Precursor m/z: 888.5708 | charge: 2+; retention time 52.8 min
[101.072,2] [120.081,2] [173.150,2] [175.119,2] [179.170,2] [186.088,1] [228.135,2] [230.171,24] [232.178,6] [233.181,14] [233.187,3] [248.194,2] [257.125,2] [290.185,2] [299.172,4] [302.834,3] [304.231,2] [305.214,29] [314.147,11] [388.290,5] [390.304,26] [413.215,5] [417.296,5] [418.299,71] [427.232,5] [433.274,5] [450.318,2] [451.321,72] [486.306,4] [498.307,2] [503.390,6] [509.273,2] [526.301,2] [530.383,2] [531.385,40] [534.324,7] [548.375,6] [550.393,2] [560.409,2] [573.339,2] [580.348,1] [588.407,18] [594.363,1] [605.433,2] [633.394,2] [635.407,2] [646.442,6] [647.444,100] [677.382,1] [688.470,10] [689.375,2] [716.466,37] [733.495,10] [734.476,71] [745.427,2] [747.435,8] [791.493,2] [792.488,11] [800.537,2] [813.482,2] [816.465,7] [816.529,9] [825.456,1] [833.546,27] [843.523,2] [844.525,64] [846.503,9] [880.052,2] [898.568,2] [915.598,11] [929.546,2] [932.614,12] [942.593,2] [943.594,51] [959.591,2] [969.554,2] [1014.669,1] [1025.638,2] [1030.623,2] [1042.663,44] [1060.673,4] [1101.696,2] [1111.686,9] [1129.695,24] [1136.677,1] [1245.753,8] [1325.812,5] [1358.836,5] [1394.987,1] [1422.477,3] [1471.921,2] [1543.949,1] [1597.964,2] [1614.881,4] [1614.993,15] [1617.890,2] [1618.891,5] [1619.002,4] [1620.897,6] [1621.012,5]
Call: (+304.21)-LLGQQVVSPVK(+304.21) [0.99]
Mods: a TMTpro tag on the N-terminus and a TMTpro tag on K11
Theoretical neutral mass: 1775.1166 Da
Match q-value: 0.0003
Organism: Mus musculus
Neutral mass: 1775.127 Da
Fragment matches: y1+ 451.321 | y2+ 550.393 | y3+ 647.444 | y4+ 734.476 | y5+ 833.546 | y6+ 932.614 | y7+ 1060.673 | y9+ 1245.753 | y10+ 1358.836 | b1+ 418.299 | b2+ 531.385 | b3+ 588.407 | b4+ 716.466 | b5+ 844.525 | b6+ 943.594 | b7+ 1042.663 | b8+ 1129.695 | b10+ 1325.812 | b7-NH3+ 1025.638 | b8-H2O+ 1111.686 | a1+ 390.304 | a2+ 503.390 | a3+ 560.409 | a4+ 688.470 | a5+ 816.529 | a6+ 915.598 | a7+ 1014.669 | a8+ 1101.696 | prec-NH3++ 880.052 | internal GQ 186.088 | internal QV 228.135 | internal QQ 257.125 | internal LGQ 299.172 | internal GQQ 314.147 | internal GQQV 413.215 | internal LGQQ 427.232 | Q immonium 101.072 | intact tag 305.214

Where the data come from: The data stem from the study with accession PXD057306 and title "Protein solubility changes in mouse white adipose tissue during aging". The sample was obtained from Mus musculus. Conditions of this sample: run type: fraction series; material: white adipose tissue; fraction: basic pH reverse phase fraction 40. The sample was digested using trypsin. Fragmentation: HCD; instrument: Q Exactive HF.